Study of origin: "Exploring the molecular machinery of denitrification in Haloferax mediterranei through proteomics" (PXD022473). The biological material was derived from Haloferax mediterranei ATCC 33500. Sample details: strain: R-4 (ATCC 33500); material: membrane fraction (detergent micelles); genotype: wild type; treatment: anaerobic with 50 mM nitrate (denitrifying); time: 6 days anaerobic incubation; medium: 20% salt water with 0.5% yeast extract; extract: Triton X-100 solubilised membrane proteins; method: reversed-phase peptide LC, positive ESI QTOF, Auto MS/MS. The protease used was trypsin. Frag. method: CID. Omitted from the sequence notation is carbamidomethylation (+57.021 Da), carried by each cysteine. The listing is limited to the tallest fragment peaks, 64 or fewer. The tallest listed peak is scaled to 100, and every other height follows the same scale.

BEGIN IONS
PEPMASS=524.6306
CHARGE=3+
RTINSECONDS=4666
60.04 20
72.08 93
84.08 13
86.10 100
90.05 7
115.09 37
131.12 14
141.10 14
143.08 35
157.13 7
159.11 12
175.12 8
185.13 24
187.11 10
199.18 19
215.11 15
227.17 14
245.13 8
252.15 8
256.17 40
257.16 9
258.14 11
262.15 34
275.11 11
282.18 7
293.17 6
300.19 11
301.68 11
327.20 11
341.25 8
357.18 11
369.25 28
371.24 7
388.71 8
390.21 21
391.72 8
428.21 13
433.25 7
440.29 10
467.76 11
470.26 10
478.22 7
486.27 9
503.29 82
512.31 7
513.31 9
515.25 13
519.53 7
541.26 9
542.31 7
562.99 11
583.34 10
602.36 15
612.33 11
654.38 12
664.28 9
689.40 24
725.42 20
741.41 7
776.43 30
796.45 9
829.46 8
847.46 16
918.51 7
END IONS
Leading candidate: AALIADVAASSVLQSR, probability 0.99
Error: +1.3 ppm | Intensity explained: 70% | Precursor neutral mass: 1570.870 Da | Residues whose order the peaks leave open: D6-V7, S15-R16
Fragment matches: y2 at 262.15, y3 at 390.21, y4 at 503.29, y4 2+ at 252.15, y5 at 602.36, y5 2+ at 301.68, y6 at 689.40, y7 at 776.43, y7 2+ at 388.71, y8 at 847.46, y9 at 918.51, b2 at 143.08, b3 at 256.17, b4 at 369.25, b5 at 440.29, b7 at 654.38, b8 at 725.42, b9 at 796.45, y2-NH3 at 245.13, y4-NH3 at 486.27, y5-NH3 2+ at 293.17, y8-H2O at 829.46, a2 at 115.09, a4 at 341.25, int SV-CO at 159.11, int AL at 185.13, int SV at 187.11, int SVL at 300.19, int ADVA at 357.18, S immonium at 60.04, V immonium at 72.08, L/I immonium at 86.10